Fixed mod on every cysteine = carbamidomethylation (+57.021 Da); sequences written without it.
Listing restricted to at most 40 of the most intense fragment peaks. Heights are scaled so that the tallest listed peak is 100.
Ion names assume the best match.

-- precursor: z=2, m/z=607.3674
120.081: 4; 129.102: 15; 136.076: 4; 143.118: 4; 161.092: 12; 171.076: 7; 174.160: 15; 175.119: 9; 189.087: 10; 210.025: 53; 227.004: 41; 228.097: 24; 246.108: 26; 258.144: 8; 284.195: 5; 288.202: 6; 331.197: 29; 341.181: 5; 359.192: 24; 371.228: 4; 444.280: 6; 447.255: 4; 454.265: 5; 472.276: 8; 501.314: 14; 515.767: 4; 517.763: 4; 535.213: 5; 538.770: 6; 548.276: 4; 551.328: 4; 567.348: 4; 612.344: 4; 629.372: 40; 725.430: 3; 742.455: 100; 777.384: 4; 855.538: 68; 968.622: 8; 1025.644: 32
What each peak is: 175.119 = y1 +R, 288.202 = y2 +L, 501.314 = y4 +NV, 629.372 = y5 +Q, 742.455 = y6 +L, 855.538 = y7 +I, 968.622 = y8 +L, 1025.644 = y9 +G, 189.087 = b2 +TS, 246.108 = b3 +G, 359.192 = b4 +L, 472.276 = b5 +I, 612.344 = y5-NH3, 725.430 = y6-NH3, 171.076 = b2-H2O, 228.097 = b3-H2O, 341.181 = b4-H2O, 454.265 = b5-H2O, 567.348 = b6-H2O, 161.092 = a2, 331.197 = a4, 444.280 = a5, 258.144 = internal SGL, 284.195 = internal GLI, 371.228 = internal SGLI
Candidate peptides: {"TSGLILQNVLR": "firm, 99%"}
Molecular formula: C53H96N16O16
Calculated monoisotopic mass: 1212.7190 Da
Mass error: +1.0 ppm
Source protein: Phosphotransferase (GLK1, Q59TZ8)
Location: 358-368
Observed mass: 1212.720 Da
Stretches of unproven order: T1-S2, N8-V9

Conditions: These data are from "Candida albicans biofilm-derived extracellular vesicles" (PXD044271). Derived from Candida albicans. Proteomic identification of proteins carried by extracellular vesicles isolated from 48-h biofilms of Candida albicans, used to study the vesicles' roles in caspofungin tolerance, biofilm detachment and proteolytic activity. The deposited run covers vesicles from strain SC5314. Recorded for this sample: strain: SC5314; material: biofilm-derived extracellular vesicles; medium: RPMI 1640 with HEPES; time: 48 h biofilm growth. The protein sample was treated with trypsin for digestion. The measurements were made on Q Exactive HF.